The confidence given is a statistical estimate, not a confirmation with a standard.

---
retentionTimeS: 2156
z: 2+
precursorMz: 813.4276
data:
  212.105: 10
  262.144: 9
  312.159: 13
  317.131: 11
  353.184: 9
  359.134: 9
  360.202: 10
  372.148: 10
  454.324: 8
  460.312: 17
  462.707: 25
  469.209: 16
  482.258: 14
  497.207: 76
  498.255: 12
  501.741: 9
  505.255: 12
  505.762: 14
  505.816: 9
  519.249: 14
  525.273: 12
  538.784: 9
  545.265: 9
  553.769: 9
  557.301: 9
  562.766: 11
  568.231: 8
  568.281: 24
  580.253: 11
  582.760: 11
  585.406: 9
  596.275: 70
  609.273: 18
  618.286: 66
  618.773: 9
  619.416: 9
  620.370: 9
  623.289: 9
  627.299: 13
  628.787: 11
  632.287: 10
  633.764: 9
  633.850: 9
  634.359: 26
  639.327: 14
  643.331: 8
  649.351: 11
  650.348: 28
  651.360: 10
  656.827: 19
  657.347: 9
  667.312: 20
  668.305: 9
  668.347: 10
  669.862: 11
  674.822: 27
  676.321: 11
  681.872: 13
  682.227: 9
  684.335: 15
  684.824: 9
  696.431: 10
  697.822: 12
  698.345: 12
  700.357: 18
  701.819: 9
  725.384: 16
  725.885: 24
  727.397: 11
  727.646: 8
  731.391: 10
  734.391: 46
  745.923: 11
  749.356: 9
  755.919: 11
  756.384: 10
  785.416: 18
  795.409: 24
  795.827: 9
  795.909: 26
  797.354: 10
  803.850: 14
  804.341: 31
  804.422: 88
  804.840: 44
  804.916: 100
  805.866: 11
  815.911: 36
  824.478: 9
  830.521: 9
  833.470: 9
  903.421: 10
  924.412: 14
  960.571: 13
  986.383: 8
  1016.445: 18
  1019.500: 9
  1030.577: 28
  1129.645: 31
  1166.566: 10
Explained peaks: 460.312 y(4), 462.707 b(9)^2+, 469.209 a(5), 497.207 b(5), 519.249 b(10)^2+, 568.281 a(6), 596.275 b(6), 618.286 b(12)-H2O^2+, 618.773 b(12)-NH3^2+, 627.299 b(12)^2+, 633.850 y(11)^2+, 667.312 b(7), 674.822 b(13)-H2O^2+, 681.872 y(12)-H2O^2+, 725.384 y(13)-H2O^2+, 725.885 y(13)-NH3^2+, 734.391 y(13)^2+, 804.422 parent-H2O^2+, 804.916 parent-NH3^2+, 924.412 b(9), 1019.500 b(10)-H2O, 1030.577 y(9), 1129.645 y(10)
Sequence: GTSNHVAEQLESLIK (very strong)
Modifications: none
Formula: C69H116N20O25
Theoretical neutral mass: 1624.8420 Da
Mass error: -0.9 ppm
Backbone bonds with an ion: 9 of 14
Protein: DUF4177 domain-containing protein (BB050_02722, A0AAC9D3J4)
Residues: 17-31
Order not shown by the fragments: G1-T2, S3-N4, E8-Q9, L13-K15

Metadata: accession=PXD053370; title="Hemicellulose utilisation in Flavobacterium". This one is from Flavobacterium sp. F52. Experimental condition: strain: DSM2064 (UW101); material: whole cells; medium: minimal A medium with xyloglucan. The proteins underwent trypsin digestion. Instrument used: Orbitrap Fusion.